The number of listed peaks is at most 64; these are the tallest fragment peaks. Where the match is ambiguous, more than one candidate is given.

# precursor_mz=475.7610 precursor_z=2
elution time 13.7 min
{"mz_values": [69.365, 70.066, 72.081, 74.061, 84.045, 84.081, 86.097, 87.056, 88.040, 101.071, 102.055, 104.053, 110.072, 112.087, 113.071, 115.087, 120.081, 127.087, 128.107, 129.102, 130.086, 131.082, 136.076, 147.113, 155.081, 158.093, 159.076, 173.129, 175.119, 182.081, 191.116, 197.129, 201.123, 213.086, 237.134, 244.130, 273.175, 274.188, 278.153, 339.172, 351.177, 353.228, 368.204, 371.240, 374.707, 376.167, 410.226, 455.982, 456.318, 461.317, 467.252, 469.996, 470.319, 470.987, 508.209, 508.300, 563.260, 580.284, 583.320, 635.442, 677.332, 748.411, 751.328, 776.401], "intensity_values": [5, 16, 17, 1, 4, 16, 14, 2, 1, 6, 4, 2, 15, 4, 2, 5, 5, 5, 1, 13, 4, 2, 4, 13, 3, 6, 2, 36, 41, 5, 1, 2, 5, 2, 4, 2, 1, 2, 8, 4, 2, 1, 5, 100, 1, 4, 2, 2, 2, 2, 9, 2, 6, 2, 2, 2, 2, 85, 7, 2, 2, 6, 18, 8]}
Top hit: GGPRPDPVR [95%]
Elemental formula: C40H67N15O12 | Calculated monoisotopic mass: 949.5094 Da | Bond coverage: 4 of 8 | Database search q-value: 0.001 | Residues the ladder does not order: G1-R4, P5-D6
Assigned peaks: immonium P 70.07, immonium V 72.08, a2 87.06, immonium D 88.04, immonium R-NH3 112.09, int(GP-CO) 127.09, int(GP) 155.08, y1-NH3 158.09, y1 175.12, int(PV) 197.13, int(PD) 213.09, y2 274.19, b7++ 339.17, b4-NH3 351.18, y3-H2O 353.23, b4 368.20, y3 371.24, y7-NH3++ 410.23, precursor-NH3++ 467.25, b6-NH3 563.26, b6 580.28, y5 583.32, b7 677.33, a8 748.41, b8 776.40

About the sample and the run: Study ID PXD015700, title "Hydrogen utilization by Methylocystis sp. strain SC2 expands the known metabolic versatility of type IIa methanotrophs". The sample was sourced from Methylocystis hydrogenophila. The proteins had been digested by trypsin. Acquisition instrument: Q Exactive.